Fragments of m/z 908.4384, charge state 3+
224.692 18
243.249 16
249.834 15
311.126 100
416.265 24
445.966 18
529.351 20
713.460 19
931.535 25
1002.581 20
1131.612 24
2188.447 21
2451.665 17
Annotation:
- y(4), 416.265
- y(5), 529.351
- y(7), 713.460
- y(9), 931.535
- y(10), 1002.581
- y(11), 1131.612
Best hit: VSIEDEDAADEAYLAEAMSAIIGLAR
Conf.: low
Observed mass: 2722.293 Da

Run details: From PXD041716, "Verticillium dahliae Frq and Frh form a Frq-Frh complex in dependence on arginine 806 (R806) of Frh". Organism: Verticillium dahliae JR2. Recorded for this sample: strain: JR2; material: mycelium; medium: simulated xylem medium; time: 2 days; extract: GFP pull-down eluate. Protein cleavage by trypsin. MS used: Q Exactive HF. Peaks come from MaxQuant's processed lists, in which most multiply charged fragments are given as 1+.